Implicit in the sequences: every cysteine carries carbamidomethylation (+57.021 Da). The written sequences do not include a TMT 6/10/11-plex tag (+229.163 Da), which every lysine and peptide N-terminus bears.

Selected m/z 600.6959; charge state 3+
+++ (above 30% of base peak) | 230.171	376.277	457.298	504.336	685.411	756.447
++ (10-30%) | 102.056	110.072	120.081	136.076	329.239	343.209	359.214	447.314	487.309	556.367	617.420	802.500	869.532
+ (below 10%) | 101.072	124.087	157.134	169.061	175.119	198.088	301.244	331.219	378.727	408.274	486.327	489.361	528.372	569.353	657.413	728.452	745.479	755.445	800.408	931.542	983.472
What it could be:
1. VQVEAIEGGALQK	99%
Chemical formula: C74[13C]8H140N18[15N]2O24
Calculated monoisotopic mass: 1799.0558 Da
Matched intensity: 77%
Backbone bonds with an ion: 11 of 12
Protein: Nucleotide exchange factor SIL1 (Sil1, Q9EPK6)
Stretches of unproven order: G9-A10
Ion assignments: 376.277 [y1], 504.336 [y2], 617.420 [y3], 745.479 [y5], 802.500 [y6], 931.542 [y7], 329.239 [b1], 457.298 [b2], 556.367 [b3], 685.411 [b4], 756.447 [b5], 869.532 [b6], 486.327 [y2-H2O], 487.309 [y2-NH3], 728.452 [y5-NH3], 301.244 [a1], 528.372 [a3], 657.413 [a4], 101.072 [imm. Q], 102.056 [imm. E], 230.171 [intact tag]

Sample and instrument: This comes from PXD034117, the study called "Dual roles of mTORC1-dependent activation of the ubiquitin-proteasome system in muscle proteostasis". Sample: Mus musculus. Experimental condition: material: skeletal muscle. The protein sample was treated with trypsin for digestion. Instrument | Q Exactive HF.